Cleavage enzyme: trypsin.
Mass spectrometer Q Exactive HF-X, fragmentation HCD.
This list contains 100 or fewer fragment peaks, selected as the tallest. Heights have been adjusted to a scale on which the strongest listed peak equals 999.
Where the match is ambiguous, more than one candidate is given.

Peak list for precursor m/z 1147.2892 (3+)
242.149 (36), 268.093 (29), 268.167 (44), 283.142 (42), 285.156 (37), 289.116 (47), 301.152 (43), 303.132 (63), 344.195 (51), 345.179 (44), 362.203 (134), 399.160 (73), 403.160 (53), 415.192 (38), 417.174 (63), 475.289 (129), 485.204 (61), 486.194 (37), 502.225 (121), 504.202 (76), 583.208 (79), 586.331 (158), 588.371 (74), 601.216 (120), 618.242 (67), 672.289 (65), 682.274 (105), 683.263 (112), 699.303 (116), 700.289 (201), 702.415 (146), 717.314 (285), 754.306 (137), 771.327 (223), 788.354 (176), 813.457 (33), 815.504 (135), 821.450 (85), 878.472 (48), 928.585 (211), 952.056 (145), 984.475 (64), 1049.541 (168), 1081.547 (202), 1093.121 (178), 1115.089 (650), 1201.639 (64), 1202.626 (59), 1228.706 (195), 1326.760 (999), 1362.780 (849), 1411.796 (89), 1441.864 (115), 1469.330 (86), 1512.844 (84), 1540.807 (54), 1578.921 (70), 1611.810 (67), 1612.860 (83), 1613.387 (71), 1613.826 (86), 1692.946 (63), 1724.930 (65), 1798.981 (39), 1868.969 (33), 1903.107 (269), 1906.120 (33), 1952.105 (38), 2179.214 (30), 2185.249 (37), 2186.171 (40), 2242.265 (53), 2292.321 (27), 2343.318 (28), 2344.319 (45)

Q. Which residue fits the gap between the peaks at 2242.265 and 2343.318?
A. The spacing of 101.053 matches threonine (T), whose residue mass is 101.048.

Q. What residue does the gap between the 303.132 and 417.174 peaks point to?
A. A difference of 114.042 is observed; it matches asparagine (N), residue mass 114.043.

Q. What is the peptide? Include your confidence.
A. SQSNSNVAPVITGPGQPLNHSELAILLNLLQSK - confident

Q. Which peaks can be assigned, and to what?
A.
242.15 → int. LQ
268.17 → int. VAP
283.14 → int. PGQ
285.16 → int. NVA
289.12 → int. SNS
301.15 → int. SNV
303.13 → b3
344.20 → y3-H2O
345.18 → y3-NH3
362.20 → y3
399.16 → b4-H2O
403.16 → int. SNSN
415.19 → int. NSNV
417.17 → b4
475.29 → y4
486.19 → b5-H2O
504.20 → b5
588.37 → y5
601.22 → b6-NH3
618.24 → b6
699.30 → b7-H2O
700.29 → b7-NH3
702.42 → y6
717.31 → b7
771.33 → b8-NH3
788.35 → b8
815.50 → y7
928.59 → y8
952.06 → y17^2
984.48 → b10
1093.12 → y20^2
1228.71 → y23^2
1326.76 → y25^2
1411.80 → y27^2
1441.86 → y13
1578.92 → y14
1612.86 → y31^2
1692.95 → y15
1903.11 → y17
2185.25 → y20
2242.27 → y21
2343.32 → y22
2344.32 → y22 13C

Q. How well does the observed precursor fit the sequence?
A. By calculation the m/z is 1147.2896, which means an error of -0.4 ppm.

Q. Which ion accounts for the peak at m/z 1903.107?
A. m/z 1903.107 is due to y17, that is, the last 17 residues (PLNHSELAILLNLLQSK), charge 1+.

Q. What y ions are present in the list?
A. y3, y4, y5, y6, y7, y8, y13, y14, y15, y17, y20, y21, y22, y23, y25, y27 and y31.